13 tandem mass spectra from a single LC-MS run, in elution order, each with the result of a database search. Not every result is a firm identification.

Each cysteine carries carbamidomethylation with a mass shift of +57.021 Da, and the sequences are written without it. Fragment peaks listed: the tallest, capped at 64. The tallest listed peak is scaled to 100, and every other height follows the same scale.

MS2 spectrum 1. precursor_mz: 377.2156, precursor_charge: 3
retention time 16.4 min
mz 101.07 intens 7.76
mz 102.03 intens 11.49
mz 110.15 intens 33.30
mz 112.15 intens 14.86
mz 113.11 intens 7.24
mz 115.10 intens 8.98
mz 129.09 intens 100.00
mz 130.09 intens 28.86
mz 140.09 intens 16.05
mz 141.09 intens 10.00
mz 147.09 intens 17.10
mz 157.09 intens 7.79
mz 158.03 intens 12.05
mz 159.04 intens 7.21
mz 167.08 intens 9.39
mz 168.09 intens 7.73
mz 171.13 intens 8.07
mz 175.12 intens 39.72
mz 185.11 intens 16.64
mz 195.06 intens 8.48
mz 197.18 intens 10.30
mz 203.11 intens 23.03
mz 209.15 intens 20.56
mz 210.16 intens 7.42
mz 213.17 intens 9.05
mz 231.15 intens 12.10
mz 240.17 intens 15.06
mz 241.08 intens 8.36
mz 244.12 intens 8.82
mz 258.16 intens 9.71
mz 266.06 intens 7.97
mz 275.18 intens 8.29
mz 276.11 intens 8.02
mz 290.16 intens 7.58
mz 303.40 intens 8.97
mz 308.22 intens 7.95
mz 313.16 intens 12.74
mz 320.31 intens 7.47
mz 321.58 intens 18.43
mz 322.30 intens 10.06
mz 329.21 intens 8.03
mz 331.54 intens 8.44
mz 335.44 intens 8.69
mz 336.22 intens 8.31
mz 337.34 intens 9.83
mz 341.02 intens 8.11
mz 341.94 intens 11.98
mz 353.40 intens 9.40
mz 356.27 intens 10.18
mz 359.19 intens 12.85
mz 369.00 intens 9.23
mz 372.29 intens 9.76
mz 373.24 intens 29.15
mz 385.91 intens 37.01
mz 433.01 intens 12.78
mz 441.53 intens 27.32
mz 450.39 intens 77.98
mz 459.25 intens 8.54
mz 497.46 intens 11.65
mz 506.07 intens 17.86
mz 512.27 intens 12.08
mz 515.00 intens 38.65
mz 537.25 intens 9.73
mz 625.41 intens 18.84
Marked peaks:
157.09,y1-18
175.12,y1
203.11,a2
231.15,b2
373.24,y3
385.91,y6^2
450.39,y7^2
515.00,y8^2
Suggested sequence: TEEKLRPTR
ID confidence: almost certain

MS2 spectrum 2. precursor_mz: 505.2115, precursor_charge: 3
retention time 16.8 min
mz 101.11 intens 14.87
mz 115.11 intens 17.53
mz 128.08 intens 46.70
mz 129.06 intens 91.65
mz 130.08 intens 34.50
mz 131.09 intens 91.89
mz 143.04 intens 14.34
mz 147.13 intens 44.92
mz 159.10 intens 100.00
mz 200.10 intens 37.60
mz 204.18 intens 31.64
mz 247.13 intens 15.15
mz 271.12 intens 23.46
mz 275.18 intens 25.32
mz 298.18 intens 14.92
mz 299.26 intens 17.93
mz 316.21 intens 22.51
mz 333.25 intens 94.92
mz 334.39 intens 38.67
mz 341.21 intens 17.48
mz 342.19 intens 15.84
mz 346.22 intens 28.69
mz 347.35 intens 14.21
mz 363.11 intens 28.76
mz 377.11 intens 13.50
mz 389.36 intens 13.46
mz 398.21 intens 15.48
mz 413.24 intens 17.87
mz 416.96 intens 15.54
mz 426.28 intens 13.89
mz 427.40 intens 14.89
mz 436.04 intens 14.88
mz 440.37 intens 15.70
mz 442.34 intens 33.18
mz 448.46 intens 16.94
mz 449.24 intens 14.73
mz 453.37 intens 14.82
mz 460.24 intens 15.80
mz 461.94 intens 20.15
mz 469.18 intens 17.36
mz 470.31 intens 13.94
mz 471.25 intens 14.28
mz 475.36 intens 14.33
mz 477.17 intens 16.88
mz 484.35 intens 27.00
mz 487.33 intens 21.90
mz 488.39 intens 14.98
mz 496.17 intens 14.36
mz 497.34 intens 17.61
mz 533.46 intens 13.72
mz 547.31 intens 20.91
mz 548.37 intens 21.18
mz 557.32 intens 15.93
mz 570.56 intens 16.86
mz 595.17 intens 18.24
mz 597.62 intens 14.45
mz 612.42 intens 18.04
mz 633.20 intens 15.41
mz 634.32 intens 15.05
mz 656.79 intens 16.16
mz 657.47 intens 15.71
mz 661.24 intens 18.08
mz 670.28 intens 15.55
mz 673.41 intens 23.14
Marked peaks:
159.10,imm. W
670.28,b11^2
Suggested sequence: NEYEESQWTGDR
ID confidence: less likely

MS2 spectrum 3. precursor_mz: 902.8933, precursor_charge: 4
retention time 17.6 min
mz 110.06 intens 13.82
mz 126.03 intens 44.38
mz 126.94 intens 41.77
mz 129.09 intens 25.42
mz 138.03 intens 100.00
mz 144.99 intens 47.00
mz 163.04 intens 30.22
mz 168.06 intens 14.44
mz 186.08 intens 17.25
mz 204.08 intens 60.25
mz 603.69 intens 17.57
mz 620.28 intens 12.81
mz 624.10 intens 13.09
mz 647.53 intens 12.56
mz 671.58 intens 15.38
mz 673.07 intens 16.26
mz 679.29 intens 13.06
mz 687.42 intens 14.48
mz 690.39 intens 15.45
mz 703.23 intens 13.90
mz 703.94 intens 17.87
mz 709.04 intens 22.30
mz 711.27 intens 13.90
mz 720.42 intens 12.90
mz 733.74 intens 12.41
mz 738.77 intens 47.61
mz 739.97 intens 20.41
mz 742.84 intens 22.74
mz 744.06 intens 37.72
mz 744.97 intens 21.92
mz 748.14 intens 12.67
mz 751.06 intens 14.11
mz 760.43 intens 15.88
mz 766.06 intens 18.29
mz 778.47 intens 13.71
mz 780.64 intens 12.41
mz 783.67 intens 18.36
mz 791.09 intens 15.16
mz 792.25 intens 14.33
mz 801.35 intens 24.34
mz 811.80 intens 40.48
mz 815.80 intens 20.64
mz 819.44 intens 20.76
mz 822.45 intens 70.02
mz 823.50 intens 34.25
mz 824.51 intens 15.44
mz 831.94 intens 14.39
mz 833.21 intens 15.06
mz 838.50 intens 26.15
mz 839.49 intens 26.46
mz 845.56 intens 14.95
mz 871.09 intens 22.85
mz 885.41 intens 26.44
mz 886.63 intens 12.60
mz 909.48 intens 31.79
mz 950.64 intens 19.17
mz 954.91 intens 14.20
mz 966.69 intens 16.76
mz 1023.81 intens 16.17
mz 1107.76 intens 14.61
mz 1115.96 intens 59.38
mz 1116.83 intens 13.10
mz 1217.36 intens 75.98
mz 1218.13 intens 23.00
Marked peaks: -
Suggested sequence: none found

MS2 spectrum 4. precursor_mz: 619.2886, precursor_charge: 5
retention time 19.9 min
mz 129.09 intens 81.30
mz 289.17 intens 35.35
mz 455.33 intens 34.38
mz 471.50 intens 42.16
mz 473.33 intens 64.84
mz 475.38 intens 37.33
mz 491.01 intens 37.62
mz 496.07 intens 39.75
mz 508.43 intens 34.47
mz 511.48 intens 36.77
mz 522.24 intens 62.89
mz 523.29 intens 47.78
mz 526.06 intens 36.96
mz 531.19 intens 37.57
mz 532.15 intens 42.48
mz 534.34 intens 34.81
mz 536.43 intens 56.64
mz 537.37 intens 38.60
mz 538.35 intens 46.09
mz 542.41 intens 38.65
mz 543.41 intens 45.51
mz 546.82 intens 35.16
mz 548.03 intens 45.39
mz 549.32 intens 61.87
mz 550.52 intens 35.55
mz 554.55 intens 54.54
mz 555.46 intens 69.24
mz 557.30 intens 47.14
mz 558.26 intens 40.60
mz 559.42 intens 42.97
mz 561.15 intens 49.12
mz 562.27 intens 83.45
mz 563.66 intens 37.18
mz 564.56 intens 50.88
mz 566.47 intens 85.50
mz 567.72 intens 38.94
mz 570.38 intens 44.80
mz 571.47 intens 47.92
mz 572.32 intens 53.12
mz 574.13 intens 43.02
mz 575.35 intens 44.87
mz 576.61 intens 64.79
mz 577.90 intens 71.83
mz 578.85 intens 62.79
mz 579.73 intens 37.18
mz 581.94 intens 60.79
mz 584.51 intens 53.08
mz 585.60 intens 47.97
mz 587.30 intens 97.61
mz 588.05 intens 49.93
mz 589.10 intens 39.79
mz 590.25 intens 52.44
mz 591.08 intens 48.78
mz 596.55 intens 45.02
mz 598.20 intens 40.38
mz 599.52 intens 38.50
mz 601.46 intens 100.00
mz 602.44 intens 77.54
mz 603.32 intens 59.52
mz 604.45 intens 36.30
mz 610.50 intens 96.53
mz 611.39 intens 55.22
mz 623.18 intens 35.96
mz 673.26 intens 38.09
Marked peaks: -
Suggested sequence: unassigned

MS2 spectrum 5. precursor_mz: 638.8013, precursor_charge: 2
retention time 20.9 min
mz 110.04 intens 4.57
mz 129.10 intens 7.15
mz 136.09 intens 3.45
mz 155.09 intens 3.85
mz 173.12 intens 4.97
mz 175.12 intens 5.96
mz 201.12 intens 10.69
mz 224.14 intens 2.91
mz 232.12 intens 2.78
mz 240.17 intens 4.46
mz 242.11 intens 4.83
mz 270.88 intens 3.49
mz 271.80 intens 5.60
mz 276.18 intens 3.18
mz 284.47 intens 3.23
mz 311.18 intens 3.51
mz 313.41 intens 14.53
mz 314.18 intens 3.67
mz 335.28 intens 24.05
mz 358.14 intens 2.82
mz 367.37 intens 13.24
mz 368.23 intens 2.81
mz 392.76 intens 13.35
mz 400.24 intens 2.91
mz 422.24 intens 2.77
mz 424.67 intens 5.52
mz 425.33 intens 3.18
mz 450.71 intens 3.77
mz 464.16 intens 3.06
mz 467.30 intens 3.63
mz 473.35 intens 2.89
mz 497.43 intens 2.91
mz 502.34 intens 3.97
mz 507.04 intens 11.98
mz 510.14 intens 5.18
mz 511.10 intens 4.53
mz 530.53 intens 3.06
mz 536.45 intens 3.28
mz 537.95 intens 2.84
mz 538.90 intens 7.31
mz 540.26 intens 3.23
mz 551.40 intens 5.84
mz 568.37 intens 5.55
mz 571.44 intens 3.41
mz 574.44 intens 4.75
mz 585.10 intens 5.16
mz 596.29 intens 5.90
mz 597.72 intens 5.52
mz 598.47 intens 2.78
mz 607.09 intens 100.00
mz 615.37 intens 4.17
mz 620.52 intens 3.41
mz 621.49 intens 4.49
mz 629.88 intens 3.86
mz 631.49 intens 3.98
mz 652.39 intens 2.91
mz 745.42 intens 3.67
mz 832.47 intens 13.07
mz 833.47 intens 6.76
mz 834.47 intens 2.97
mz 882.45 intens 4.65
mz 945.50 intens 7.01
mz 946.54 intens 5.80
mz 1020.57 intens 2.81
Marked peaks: -
Suggested sequence: no peptide assigned

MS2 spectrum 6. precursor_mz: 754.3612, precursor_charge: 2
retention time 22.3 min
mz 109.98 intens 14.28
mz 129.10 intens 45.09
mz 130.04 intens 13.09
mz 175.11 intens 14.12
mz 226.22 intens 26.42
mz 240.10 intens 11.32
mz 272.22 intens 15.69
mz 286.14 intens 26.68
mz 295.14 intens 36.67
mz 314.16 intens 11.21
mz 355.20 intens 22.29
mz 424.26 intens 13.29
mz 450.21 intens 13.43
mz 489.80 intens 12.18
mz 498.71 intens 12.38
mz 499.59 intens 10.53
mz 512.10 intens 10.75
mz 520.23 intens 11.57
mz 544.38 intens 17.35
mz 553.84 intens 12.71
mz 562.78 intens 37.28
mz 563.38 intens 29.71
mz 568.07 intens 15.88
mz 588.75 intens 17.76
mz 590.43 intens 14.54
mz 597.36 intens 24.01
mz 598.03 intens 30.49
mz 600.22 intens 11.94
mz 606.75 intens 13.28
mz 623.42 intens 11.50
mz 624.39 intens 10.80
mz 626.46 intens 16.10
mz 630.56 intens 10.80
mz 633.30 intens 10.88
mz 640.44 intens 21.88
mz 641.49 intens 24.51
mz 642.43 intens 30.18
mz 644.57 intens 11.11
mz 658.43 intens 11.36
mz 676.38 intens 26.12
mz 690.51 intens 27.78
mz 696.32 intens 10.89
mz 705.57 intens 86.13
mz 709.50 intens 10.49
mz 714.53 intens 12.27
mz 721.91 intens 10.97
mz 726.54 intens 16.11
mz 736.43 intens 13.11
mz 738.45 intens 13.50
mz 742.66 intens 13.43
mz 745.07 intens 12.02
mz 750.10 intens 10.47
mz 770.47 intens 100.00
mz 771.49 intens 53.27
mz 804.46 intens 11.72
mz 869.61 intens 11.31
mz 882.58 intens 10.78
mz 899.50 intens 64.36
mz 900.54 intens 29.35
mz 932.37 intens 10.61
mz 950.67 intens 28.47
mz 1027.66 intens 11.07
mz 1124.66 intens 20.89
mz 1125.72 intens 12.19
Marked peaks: -
Suggested sequence: unknown

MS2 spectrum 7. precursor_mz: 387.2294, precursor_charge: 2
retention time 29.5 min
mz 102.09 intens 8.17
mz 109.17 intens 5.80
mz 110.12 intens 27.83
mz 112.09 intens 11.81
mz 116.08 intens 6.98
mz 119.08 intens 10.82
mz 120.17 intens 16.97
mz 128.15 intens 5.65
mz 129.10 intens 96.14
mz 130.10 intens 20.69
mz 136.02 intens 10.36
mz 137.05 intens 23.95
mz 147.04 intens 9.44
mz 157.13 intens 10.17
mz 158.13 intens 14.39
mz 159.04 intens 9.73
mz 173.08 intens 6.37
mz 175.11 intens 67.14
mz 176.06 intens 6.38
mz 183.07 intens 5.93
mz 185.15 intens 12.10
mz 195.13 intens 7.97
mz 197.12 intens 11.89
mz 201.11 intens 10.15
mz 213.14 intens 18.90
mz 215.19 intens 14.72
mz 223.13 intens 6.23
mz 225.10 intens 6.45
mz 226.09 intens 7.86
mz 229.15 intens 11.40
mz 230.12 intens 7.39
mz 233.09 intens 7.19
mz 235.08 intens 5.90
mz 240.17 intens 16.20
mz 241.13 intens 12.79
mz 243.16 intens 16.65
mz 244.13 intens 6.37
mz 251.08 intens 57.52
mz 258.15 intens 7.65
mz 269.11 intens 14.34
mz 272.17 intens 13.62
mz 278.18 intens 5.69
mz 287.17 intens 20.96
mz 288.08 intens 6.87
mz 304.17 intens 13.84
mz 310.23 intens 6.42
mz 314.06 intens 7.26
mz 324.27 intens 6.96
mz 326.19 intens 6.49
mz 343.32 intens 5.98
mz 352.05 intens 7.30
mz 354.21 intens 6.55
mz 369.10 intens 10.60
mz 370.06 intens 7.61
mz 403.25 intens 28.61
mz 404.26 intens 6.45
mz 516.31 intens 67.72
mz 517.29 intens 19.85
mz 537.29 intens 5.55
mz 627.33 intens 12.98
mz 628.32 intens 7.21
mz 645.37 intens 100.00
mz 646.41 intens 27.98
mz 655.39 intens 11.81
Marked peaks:
129.10,y1-18
147.04,y1
229.15,a2
240.17,b2-17
258.15,y2-18
627.33,b6
645.37,y6
646.41,y6+i
Suggested sequence: QKIAGEK
ID confidence: less likely
Close rivals: KEALGQK (less likely)
More than one sequence is compatible with the scan.

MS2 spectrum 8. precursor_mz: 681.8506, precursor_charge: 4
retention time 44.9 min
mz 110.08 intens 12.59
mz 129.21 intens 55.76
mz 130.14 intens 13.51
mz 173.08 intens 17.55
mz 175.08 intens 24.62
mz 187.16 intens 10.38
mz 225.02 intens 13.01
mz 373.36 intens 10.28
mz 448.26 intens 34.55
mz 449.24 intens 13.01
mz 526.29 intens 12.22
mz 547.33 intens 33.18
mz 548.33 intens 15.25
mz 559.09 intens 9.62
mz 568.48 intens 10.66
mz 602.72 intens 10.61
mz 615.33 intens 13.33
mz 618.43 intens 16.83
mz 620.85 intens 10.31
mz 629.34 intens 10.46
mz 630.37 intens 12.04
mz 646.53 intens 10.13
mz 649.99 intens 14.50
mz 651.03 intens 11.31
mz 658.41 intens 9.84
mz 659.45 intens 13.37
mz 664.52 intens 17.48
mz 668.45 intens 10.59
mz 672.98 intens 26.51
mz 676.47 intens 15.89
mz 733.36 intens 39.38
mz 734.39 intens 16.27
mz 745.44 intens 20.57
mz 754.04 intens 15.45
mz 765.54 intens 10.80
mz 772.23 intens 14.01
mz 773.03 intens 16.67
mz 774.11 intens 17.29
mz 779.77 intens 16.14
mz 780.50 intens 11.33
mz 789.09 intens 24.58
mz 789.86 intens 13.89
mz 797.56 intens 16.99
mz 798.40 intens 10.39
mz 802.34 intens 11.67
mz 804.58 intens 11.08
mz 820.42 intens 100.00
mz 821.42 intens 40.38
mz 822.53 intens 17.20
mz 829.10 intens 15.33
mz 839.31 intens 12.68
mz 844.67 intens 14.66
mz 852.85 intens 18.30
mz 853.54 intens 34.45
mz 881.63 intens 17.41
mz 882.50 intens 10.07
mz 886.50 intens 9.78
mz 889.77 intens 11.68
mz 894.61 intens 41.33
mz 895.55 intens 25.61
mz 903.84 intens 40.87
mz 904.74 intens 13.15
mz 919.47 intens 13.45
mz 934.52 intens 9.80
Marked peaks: -
Suggested sequence: unknown

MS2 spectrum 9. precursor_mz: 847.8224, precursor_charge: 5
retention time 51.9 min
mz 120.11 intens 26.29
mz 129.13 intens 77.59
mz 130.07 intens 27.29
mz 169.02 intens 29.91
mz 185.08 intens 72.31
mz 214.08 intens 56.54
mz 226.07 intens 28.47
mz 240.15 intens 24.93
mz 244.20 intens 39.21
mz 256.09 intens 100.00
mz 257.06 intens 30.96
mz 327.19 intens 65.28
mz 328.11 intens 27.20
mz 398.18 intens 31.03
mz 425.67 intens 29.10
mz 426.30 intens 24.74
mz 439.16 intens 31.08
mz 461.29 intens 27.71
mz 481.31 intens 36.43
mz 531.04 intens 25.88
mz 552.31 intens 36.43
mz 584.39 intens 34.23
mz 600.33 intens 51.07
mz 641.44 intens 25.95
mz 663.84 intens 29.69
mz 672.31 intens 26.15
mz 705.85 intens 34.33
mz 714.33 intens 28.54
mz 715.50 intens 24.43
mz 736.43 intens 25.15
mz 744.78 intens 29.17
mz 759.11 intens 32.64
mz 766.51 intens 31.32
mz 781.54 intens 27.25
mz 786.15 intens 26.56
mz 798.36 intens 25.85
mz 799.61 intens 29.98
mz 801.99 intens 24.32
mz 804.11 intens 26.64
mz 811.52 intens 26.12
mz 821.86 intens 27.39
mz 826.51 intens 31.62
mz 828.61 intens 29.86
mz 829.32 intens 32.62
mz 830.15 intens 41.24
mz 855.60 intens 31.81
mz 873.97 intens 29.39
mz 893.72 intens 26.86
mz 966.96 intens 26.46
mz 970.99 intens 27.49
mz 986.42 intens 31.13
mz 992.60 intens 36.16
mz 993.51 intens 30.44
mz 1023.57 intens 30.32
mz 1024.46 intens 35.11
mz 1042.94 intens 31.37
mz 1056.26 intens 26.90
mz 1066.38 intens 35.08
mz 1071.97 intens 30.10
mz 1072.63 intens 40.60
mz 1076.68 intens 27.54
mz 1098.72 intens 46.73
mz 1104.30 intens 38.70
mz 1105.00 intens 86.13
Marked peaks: -
Suggested sequence: unassigned

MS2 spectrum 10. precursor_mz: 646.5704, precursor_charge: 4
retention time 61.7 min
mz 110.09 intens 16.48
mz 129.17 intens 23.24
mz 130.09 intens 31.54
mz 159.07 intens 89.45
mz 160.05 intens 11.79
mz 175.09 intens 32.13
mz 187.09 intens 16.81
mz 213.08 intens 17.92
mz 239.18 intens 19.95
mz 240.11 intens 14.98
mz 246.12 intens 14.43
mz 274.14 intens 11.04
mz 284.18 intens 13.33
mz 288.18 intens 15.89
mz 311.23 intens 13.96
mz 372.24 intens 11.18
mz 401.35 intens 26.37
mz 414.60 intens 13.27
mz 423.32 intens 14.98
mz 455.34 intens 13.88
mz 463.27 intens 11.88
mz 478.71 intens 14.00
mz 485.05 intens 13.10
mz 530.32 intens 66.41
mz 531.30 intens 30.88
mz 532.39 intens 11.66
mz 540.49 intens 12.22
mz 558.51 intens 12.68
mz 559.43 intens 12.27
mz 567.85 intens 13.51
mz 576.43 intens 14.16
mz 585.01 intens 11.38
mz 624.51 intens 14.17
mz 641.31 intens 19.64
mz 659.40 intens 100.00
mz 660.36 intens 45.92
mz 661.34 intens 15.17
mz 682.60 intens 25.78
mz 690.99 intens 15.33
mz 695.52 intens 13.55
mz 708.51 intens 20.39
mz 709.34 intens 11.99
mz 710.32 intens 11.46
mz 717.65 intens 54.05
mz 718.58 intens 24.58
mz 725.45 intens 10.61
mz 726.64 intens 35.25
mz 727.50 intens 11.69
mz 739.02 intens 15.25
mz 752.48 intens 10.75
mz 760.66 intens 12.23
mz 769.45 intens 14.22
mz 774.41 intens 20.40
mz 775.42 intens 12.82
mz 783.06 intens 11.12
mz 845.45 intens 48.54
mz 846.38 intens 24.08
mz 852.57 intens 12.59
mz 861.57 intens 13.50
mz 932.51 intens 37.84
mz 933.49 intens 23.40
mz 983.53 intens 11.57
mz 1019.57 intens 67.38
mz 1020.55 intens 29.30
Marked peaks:
110.09,imm. H
129.17,b2^2
159.07,imm. W
175.09,y1
239.18,b2-18
288.18,y2
401.35,y3
463.27,b4-18
530.32,y4
531.30,y4+i
585.01,b10^2
624.51,b11-18^2
659.40,y5
660.36,y5+i
690.99,b12^2
708.51,y12^2
726.64,b13^2
783.06,b14^2
845.45,y6
846.38,y6+i
852.57,b7
932.51,y7
933.49,y7+i
1019.57,y8
1020.55,y8+i
Suggested sequence: QKHSWGKDNSPDALSSWEELLR
ID confidence: almost certain

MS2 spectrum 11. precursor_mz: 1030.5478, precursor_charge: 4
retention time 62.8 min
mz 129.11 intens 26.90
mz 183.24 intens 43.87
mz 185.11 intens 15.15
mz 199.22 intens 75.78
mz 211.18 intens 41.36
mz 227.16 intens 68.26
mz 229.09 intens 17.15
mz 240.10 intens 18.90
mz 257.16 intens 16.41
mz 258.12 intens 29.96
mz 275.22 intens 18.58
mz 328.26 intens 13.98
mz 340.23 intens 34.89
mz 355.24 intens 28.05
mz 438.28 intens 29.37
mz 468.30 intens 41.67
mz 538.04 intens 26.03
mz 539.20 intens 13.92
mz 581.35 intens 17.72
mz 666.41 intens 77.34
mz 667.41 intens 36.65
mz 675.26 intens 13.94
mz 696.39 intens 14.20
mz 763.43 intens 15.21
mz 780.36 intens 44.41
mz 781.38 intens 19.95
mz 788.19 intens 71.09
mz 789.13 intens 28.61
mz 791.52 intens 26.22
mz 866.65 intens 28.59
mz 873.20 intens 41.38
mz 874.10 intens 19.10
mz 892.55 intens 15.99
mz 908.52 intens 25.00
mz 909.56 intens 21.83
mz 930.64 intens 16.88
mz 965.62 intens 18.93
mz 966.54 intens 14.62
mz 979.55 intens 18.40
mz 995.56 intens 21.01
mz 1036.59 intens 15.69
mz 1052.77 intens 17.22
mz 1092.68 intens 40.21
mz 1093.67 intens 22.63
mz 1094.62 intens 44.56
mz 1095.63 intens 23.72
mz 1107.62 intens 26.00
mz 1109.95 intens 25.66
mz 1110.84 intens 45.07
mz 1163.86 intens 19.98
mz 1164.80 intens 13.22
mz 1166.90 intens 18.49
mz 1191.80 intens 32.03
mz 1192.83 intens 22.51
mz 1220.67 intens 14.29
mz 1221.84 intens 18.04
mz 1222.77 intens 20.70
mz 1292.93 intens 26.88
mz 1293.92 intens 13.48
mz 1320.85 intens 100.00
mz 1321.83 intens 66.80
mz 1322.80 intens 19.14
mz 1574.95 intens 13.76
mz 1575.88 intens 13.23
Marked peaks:
129.11,y1-18
240.10,b2-18
258.12,b2
328.26,b3-17
355.24,y3-18
696.39,y6
1292.93,b37^3
Suggested sequence: KESSYSSLSPPTLTPVMPVNAGGKVQESQKPPTLIPEPK
ID confidence: about even

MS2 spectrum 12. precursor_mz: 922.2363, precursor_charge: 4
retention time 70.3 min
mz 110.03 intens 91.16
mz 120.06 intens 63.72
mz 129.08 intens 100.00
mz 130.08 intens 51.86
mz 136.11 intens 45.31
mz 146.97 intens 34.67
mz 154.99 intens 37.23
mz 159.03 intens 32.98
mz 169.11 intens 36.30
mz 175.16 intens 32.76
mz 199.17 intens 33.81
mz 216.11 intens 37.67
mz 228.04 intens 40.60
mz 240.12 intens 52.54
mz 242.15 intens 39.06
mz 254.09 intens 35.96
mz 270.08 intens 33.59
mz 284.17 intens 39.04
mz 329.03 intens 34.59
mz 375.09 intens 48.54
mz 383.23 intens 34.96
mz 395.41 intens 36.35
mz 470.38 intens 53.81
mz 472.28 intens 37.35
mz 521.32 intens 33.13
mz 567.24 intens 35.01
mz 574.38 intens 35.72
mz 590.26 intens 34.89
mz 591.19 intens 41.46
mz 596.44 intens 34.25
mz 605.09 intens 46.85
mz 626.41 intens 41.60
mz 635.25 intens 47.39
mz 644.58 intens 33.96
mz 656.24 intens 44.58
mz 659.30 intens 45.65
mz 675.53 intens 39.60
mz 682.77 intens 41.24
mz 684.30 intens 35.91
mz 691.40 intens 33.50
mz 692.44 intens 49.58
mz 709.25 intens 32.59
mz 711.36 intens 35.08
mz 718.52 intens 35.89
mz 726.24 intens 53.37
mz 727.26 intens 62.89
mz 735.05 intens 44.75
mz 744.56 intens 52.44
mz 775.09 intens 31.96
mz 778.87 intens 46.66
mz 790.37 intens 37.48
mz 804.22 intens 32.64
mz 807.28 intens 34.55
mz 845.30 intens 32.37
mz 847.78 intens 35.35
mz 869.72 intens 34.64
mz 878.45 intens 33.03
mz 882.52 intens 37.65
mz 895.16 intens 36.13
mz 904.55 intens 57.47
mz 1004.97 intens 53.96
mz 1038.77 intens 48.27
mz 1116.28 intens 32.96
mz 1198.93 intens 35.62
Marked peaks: -
Suggested sequence: no peptide assigned

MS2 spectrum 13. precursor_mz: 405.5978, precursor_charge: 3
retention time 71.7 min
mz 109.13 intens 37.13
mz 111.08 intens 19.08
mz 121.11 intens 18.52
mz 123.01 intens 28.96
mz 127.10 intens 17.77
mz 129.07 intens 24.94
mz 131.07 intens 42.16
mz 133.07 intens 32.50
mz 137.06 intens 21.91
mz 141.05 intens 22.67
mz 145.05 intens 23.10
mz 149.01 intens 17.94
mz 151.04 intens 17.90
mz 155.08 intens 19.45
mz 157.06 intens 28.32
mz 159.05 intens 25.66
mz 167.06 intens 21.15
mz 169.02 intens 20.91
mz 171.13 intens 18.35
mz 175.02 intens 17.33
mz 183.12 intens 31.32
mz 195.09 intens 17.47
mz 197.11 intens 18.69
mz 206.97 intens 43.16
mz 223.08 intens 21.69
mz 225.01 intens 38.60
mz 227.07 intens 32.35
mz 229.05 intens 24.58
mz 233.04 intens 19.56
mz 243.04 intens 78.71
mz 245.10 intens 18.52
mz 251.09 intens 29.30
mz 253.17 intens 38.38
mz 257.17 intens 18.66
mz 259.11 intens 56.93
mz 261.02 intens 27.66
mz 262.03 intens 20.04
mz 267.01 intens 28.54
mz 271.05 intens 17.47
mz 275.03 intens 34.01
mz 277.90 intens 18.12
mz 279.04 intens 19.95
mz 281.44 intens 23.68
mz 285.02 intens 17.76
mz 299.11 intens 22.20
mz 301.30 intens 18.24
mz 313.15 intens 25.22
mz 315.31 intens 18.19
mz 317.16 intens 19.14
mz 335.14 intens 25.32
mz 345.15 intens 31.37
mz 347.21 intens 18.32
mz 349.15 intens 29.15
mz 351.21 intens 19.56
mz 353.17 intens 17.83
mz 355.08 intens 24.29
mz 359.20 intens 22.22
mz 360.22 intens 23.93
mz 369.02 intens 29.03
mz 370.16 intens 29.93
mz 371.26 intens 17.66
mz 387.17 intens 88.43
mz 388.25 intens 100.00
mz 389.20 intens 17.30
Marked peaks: -
Suggested sequence: not identified

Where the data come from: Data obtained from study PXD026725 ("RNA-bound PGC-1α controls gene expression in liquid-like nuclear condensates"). Organism(s): Mus musculus. The digestion used trypsin. Fragment masses are of low resolution, good to about 0.5 m/z.